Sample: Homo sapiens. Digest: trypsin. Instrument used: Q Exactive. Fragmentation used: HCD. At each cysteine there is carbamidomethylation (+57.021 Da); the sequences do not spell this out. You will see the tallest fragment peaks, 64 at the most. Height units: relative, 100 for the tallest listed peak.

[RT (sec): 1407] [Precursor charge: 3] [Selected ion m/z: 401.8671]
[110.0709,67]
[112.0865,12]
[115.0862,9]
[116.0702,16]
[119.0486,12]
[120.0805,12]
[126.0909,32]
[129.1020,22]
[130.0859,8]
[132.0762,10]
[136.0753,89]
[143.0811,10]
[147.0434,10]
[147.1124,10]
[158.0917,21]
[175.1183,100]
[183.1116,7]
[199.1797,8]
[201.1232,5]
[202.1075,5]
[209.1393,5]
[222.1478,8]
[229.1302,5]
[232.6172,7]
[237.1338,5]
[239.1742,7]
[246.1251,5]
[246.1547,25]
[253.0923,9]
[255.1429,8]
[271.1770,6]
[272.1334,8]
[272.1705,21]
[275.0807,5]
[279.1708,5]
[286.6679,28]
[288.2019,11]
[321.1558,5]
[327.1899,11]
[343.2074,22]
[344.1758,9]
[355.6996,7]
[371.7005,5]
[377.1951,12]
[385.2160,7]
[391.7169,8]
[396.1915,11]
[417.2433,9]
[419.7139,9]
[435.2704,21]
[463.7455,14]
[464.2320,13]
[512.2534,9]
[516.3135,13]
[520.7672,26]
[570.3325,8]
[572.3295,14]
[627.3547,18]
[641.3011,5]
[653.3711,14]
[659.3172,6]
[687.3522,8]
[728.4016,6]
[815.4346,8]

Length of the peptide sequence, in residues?
Length: 9 residues.

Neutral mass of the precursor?
1202.579 Da = 3 × (m/z − 1.00728).

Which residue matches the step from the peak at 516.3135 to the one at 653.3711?
The gap is 137.0576, which matches histidine (H), residue mass 137.0589.

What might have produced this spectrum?
YNCIHVIER (prob. 0.98)

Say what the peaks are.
{"175.12": "y1", "417.24": "y3", "516.31": "y4", "653.37": "y5", "327.19": "y5(2+)", "463.75": "y7(2+)", "520.77": "y8(2+)", "158.09": "y1-NH3", "512.25": "y8-NH3(2+)", "396.19": "p-NH3(3+)", "209.14": "int. HV-CO", "237.13": "int. HV", "275.08": "int. NC", "110.07": "imm(H)", "112.09": "imm(R-NH3)", "136.08": "imm(Y)"}

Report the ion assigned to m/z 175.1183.
m/z 175.1183 is labelled y1, which refers to the last residue (R), charge 1+.